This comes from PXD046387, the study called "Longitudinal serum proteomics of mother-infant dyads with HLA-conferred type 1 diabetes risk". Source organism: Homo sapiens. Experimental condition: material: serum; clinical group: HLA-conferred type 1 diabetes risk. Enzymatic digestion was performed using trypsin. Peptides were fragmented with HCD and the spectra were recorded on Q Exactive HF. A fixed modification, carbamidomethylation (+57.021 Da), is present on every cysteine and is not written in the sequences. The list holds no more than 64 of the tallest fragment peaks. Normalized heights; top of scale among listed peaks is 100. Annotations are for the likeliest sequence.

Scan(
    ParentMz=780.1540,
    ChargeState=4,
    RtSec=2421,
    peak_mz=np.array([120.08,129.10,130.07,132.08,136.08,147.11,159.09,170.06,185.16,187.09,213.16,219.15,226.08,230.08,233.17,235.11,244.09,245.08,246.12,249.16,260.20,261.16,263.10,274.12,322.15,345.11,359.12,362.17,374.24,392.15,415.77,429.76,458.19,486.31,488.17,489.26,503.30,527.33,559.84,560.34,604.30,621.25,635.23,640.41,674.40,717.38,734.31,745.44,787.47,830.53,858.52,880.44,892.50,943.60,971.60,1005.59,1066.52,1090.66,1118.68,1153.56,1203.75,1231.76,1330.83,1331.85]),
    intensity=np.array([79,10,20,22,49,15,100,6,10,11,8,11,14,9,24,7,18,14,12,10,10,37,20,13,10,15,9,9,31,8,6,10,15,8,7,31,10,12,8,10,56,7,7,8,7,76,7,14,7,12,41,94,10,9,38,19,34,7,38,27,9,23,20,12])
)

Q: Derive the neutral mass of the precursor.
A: By the relation M = (m/z − 1.00728) × 4, M is 3116.587 Da.

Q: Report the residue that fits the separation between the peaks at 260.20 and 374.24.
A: Gap: 114.04 | Match: asparagine (N) | Residue mass: 114.04

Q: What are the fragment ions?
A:
147.11	y1 +K
260.20	y2 +I
374.24	y3 +N
489.26	y4 +D
604.30	y5 +D
717.38	y6 +L
880.44	y7 +Y
1066.52	y8 +W
1153.56	y9 +S
527.33	b4
674.40	b5 +F
745.44	b6 +A
858.52	b7 +L
429.76	b7^2+
971.60	b8 +L
486.31	b8^2+
1118.68	b9 +F
559.84	b9^2+
1231.76	b10 +L
1330.83	b11 +V
129.10	y1-H2O
830.53	a7
185.16	internal LV-CO
213.16	internal LV
226.08	internal EN-H2O
230.08	internal DN
233.17	internal LF-CO
235.11	internal FD-CO
244.09	internal EN
245.08	internal DE
246.12	internal SW-CO
261.16	internal LF
263.10	internal FD
274.12	internal SW
345.11	internal DDN
359.12	internal DEN
362.17	internal VFD
392.15	internal FDE
458.19	internal LDDN
120.08	Imm-F
136.08	Imm-Y
159.09	Imm-W
560.34	b9^2+ M+1

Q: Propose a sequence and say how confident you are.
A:
1. RKLEFALLFLVFDENESWYLDDNIK, 99%